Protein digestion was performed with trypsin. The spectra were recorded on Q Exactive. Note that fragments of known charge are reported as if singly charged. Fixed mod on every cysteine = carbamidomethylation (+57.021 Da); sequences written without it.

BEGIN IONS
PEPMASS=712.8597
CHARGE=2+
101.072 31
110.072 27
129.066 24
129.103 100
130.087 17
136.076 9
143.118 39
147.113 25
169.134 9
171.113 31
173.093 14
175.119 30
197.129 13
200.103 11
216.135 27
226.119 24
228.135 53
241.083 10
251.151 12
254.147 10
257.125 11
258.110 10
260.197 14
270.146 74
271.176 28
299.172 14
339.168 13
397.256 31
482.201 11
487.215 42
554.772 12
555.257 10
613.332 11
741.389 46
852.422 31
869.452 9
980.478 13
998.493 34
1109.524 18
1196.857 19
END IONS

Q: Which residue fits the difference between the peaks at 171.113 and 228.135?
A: Delta = 57.022; match: glycine (G) (residue mass 57.021).

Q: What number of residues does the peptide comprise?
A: 14 residues in total.

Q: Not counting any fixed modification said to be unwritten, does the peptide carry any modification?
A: No.

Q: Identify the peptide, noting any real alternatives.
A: GLGAQEQGATDHIK
Confidence in the match: confident, 99%

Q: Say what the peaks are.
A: Q immonium = 101.072 | H immonium = 110.072 | internal GA = 129.066 | y1-H2O+ = 129.103 | y1-NH3+ = 130.087 | a2+ = 143.118 | y1+ = 147.113 | b2+ = 171.113 | internal AT = 173.093 | internal AQ = 200.103 | b3+ = 228.135 | internal HI = 251.151 | internal GAQ = 257.125 | internal QE = 258.110 | y2+ = 260.197 | a4+ = 271.176 | b4+ = 299.172 | y3+ = 397.256 | y10-H2O++ = 554.772 | y5+ = 613.332 | y7+ = 741.389 | y8-NH3+ = 852.422 | y8+ = 869.452 | y9-H2O+ = 980.478 | y9+ = 998.493 | y10-NH3+ = 1109.524

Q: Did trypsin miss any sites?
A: No.

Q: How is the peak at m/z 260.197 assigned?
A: Peak m/z 260.197 -> y2+: the last 2 residues (IK), charge 1+.

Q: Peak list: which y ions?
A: y1, y2, y3, y5, y7, y8 and y9.